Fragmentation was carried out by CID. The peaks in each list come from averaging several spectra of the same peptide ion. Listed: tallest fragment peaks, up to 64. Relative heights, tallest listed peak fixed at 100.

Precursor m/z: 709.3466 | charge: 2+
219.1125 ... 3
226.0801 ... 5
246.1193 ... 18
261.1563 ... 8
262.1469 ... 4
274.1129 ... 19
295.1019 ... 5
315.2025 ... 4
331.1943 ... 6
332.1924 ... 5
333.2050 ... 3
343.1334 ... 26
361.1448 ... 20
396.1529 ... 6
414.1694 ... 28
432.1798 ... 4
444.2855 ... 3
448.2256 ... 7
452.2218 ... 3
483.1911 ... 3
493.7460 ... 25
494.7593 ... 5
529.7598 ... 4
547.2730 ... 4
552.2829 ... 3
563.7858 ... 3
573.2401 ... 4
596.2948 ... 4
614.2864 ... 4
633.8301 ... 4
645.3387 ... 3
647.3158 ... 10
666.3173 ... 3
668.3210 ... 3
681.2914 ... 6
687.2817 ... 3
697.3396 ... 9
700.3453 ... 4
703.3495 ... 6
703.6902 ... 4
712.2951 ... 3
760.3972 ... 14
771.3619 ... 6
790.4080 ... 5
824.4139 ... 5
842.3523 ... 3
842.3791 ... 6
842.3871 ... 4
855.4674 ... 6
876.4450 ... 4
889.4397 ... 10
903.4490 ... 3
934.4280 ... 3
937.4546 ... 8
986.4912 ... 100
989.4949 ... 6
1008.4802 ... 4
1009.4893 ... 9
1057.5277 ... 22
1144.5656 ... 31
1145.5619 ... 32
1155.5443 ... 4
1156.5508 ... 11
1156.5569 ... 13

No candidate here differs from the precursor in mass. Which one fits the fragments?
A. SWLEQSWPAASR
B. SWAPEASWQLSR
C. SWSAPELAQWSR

C - SWSAPELAQWSR. The b and y ion matches total 4 for A, 4 for B and 14 for C.

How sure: 99%
Fragment ions: 986.49 y8 | 1145.56 y10 iso1 | 1144.57 y10 | 414.17 b4-H2O | 343.13 b3-H2O | 493.75 y8++ | 1057.53 y9 | 361.14 b3 | 274.11 b2 | 246.12 a2 | 760.40 y6 | 647.32 y5 | 889.44 y7 | 448.23 y3 | 771.36 b7 | 432.18 b4 | 842.39 b8 | 262.15 y2 | 563.79 y10-H2O++